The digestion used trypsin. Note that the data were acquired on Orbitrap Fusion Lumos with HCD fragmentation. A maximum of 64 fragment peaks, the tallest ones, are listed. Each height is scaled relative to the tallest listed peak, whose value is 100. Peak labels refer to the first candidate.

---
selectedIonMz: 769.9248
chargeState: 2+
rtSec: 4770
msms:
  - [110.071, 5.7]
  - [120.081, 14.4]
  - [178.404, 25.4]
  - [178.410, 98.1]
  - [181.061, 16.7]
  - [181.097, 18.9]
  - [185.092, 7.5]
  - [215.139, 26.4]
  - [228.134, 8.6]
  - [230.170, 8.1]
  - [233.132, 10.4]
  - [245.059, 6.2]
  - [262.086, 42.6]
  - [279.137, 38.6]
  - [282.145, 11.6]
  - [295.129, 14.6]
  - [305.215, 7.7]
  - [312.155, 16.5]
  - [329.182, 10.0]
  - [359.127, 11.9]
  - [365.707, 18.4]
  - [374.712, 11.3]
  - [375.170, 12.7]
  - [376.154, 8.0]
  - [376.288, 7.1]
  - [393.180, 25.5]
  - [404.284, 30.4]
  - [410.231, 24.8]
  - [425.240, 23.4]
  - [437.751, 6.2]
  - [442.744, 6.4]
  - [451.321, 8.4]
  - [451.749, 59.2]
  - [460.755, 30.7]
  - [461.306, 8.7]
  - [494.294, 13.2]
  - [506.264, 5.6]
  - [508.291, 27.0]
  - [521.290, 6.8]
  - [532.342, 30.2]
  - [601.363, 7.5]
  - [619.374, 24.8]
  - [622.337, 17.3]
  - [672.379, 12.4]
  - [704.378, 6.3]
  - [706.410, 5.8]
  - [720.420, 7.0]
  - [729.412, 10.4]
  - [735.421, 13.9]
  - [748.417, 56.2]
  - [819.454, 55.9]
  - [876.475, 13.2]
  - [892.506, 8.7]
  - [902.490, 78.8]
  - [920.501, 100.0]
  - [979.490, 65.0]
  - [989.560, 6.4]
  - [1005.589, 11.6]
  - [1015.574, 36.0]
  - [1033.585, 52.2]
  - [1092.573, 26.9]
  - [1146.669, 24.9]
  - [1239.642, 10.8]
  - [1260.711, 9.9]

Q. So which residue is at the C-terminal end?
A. Leucine or isoleucine [L/I].

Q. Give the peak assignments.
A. 920.501 is b7, 902.490 is b7-H2O, 748.417 is b5, 819.454 is b6, 1033.585 is b8, 262.086 is int(NM[+15.9949]), 279.137 is y2, 1015.574 is b8-H2O, 404.284 is b1, 532.342 is b3, 215.139 is y2-CH4SO, 393.180 is y3, 1146.669 is b9, 619.374 is b4, 375.170 is y3-H2O, 1005.589 is a8, 329.182 is y3-CH4SO, 1260.711 is b10, 461.306 is b2, 892.506 is a7, 228.134 is int(LN), 376.154 is y3-NH3, 305.215 is intact tag, 601.363 is b4-H2O, 376.288 is a1, 720.420 is a5, 506.264 is y4

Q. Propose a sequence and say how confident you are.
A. [+304.2071]-VGASEATLLNM[+15.9949]L, 0.99

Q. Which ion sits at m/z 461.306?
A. m/z 461.306 corresponds to b2, i.e. the first 2 residues (VG), charge 1+.

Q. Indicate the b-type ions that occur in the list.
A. b1, b2, b3, b4, b5, b6, b7, b8, b9 and b10.

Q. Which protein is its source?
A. Putative ribosomal protein uL10-like (RPLP0P6, Q8NHW5), residues 167 to 178; it is shared, with other genes numbering 1.